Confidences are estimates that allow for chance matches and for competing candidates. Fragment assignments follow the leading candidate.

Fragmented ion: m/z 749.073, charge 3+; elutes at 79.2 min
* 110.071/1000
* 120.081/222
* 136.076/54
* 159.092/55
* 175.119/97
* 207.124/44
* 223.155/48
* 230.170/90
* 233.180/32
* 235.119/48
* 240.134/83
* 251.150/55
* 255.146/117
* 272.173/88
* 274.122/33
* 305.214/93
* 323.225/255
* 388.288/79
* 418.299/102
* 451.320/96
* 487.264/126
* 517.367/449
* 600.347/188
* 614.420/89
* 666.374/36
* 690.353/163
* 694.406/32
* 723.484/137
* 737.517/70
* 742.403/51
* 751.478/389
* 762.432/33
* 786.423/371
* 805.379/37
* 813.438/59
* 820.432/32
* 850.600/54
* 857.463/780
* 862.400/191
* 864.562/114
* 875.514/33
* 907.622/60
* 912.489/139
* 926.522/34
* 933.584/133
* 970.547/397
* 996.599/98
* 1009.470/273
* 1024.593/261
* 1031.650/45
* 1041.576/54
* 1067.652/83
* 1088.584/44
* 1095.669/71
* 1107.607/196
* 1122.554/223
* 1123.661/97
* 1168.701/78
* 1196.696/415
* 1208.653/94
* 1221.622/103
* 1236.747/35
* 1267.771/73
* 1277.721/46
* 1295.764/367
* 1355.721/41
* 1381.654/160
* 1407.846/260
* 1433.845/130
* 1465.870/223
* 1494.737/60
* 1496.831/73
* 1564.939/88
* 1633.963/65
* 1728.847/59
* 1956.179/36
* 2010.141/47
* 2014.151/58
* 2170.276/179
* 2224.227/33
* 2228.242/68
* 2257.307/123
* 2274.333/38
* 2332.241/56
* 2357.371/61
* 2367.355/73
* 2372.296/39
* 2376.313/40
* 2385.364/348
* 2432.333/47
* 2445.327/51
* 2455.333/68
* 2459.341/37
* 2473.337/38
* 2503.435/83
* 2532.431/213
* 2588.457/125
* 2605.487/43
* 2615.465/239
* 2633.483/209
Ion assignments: y1 +R 175.12 | y6 690.35 | y7 +D 805.38 | y8 +G 862.40 | y9 +F 1009.47 | y10 +L 1122.55 | y11 +V 1221.62 | y12 +C[Carbamidomethyl] 1381.65 | y13 +L 1494.74 | y15 +PH 1728.85 | b1 +[TMTpro]-L 418.30 | b2 +V 517.37 | b3 +P 614.42 | b4 +H 751.48 | b5 +L 864.56 | b6 +C[Carbamidomethyl] 1024.59 | b7 +V 1123.66 | b8 +L 1236.75 | a4 723.48 | a6 996.60 | a7 1095.67 | imm. H 110.07 | imm. F 120.08 | cleaved tag 305.21
Call: [TMTpro]-LVPHLC[Carbamidomethyl]VLFGDSNSQVR [confident]
Elemental formula: C93[13C]7H162N26[15N]2O28S | Cleavages seen: 12 of 16 | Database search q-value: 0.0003 | Order not shown by the fragments: S12-V16

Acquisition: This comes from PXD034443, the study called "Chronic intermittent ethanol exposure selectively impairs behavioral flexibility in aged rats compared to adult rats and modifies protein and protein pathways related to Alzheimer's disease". Material from Rattus norvegicus was analysed. Experimental condition: material: hippocampus; time: young adult (8 weeks old at start); tmt mix: ethanol gavage and water gavage rats; fraction: 21. Digestion was done with trypsin. The instrument was Q Exactive HF.